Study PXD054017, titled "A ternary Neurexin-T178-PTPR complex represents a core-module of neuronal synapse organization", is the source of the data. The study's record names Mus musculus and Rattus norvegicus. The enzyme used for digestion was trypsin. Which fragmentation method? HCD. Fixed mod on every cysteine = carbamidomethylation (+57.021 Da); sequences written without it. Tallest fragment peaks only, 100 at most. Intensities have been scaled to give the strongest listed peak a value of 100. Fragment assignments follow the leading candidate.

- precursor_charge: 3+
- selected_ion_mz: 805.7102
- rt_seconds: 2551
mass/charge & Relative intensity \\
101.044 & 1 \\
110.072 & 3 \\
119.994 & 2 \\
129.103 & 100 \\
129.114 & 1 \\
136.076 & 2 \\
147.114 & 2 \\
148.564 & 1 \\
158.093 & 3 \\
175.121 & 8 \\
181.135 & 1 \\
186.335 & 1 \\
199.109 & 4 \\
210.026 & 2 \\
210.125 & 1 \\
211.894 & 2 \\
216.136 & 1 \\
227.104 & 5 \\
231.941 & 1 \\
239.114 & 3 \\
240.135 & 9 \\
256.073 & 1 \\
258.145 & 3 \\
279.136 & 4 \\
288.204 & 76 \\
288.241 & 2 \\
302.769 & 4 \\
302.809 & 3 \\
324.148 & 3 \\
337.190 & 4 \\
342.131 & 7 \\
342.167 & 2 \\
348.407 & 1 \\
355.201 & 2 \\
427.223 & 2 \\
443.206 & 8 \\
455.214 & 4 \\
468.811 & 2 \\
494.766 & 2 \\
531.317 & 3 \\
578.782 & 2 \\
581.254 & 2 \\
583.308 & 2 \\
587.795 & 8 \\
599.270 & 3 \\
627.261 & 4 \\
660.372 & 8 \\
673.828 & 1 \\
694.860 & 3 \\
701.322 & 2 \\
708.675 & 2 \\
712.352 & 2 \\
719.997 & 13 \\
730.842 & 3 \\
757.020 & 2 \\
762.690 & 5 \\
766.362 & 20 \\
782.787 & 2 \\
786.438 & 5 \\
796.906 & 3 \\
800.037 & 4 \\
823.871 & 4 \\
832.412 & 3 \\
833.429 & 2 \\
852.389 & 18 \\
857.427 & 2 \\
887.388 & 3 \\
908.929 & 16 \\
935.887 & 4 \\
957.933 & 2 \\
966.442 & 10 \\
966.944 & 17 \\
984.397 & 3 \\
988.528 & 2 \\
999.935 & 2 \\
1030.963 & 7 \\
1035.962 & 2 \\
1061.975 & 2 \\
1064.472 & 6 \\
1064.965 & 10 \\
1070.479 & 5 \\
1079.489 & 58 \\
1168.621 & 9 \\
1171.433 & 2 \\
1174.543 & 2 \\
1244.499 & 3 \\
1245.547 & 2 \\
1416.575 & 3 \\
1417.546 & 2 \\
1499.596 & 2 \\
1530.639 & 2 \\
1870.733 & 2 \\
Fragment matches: y1+ +R at 175.121; y2+ +L at 288.204; y6+ at 660.372; y8+ +GD at 832.412; y9+ +R at 988.528; y9++ at 494.766; y11++ +AD at 587.795; y13++ +GD at 673.828; y14++ +N at 730.842; y15++ +A at 766.362; y16++ +D at 823.871; y17++ +G at 852.389; y18++ +L at 908.929; y19++ +D at 966.442; y20++ +E at 1030.963; y21++ +P at 1079.489; y21+++ at 719.997; y22+++ +K at 762.690; b2+ +[Acetyl]-SK at 258.145; b3+ +P at 355.201; b5+ +ED at 599.270; b6+ +L at 712.352; b21++ at 1064.472; y1-NH3+ at 158.093; y11-H2O++ at 578.782; y19-NH3++ at 957.933; y21-H2O++ at 1070.479; b2-H2O+ at 240.135; b3-H2O+ at 337.190; b5-H2O+ at 581.254; precursor-NH3+++ at 800.037; internal-PE-CO at 199.109; internal-PE at 227.104; internal-PED at 342.131; internal-PEDL at 455.214; internal-PEDLGD at 627.261; imm. R at 129.114; y19++ iso1 at 966.944; b21++ iso1 at 1064.965
Peptide: [Acetyl]-SKPEDLGDANGDADRGDLSGDLR (confidence 99%)
Modified residues: acetylation on the N-terminus | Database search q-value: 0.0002 | Protein: Acyl-coenzyme A thioesterase 8 (Acot8, Q8VHK0) | Residues: 2-24